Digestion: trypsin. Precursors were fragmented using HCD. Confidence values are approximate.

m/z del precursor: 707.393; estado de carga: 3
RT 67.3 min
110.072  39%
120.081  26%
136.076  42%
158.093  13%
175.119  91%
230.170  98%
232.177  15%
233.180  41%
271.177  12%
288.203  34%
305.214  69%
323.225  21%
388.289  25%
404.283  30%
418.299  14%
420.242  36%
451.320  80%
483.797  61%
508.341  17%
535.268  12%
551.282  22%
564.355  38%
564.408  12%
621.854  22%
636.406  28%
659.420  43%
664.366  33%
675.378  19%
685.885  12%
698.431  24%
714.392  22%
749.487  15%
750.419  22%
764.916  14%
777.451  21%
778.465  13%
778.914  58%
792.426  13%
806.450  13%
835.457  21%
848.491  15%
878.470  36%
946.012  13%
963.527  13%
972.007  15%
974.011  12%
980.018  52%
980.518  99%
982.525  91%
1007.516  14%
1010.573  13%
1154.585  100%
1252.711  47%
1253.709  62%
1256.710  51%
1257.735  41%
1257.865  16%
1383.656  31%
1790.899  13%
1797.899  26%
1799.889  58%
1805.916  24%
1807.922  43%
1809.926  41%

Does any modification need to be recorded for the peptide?
Yes; a TMTpro tag on the N-terminus and a TMTpro tag on K1.

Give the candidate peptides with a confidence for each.
(tmtpro)-K(tmtpro)NDFEQGELYLR
How sure: 99%
Lower-ranked matches: -

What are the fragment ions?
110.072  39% n/a
120.081  26% Imm-F
136.076  42% Imm-Y
158.093  13% y1-NH3
175.119  91% y1
230.170  98% n/a
232.177  15% n/a
233.180  41% n/a
271.177  12% y2-NH3
288.203  34% y2
305.214  69% intact tag
323.225  21% n/a
388.289  25% n/a
404.283  30% n/a
418.299  14% n/a
420.242  36% n/a
451.320  80% n/a
483.797  61% b3++
508.341  17% n/a
535.268  12% n/a
551.282  22% n/a
564.355  38% y4
564.408  12% n/a
621.854  22% b5++
636.406  28% n/a
659.420  43% n/a
664.366  33% n/a
675.378  19% y5-H2O
685.885  12% b6++
698.431  24% n/a
714.392  22% b7++
749.487  15% n/a
750.419  22% y6
764.916  14% n/a
777.451  21% n/a
778.465  13% n/a
778.914  58% b8++
792.426  13% n/a
806.450  13% n/a
835.457  21% b9++
848.491  15% n/a
878.470  36% y7
946.012  13% n/a
963.527  13% n/a
972.007  15% n/a
974.011  12% n/a
980.018  52% n/a
980.518  99% n/a
982.525  91% n/a
1007.516  14% y8
1010.573  13% n/a
1154.585  100% y9
1252.711  47% n/a
1253.709  62% n/a
1256.710  51% n/a
1257.735  41% n/a
1257.865  16% n/a
1383.656  31% y11
1790.899  13% n/a
1797.899  26% n/a
1799.889  58% n/a
1805.916  24% n/a
1807.922  43% n/a
1809.926  41% n/a
Another precursor seems to contribute: (tmtpro)-DMLLANK(tmtpro)/2 at m/z 706.93, with y1 451.320, b2 551.282, b3 664.366, y4 749.487, b4 777.451, b5 848.491